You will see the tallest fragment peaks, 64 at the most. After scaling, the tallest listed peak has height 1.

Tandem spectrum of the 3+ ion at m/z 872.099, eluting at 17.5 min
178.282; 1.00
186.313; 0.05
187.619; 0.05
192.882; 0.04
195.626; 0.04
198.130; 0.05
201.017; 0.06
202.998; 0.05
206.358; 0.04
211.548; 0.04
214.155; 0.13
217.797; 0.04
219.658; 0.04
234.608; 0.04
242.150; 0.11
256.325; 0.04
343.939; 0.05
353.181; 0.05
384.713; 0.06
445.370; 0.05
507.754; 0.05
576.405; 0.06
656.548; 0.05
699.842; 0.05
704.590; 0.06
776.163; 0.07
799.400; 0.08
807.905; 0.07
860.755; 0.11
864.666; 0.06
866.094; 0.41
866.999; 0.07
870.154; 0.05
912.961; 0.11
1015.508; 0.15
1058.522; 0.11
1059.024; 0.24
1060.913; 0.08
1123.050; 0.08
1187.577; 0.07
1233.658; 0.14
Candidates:
* QLEQSGFQVTVSSM(ox)SDFKPNQLK, weak
Observed mass: 2613.275 Da
Peak labels: 214.155: a(2), 242.150: b(2), 353.181: b(3)-H2O, 799.400: y(14)++, 866.094: p-H2O+++, 912.961: y(16)++, 1058.522: y(19)++, 1059.024: y(19)++ iso1

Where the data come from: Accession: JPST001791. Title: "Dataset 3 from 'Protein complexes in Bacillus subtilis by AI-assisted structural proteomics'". The material is from Bacillus subtilis subsp. subtilis str. 168. Conditions of this sample: strain: 168; material: cells, soluble proteome; treatment: in-cell crosslinking with DSSO; extract: crosslinked peptides enriched by cation exchange and size exclusion chromatography. Cleaved with trypsin. Instrument | Orbitrap Fusion Lumos.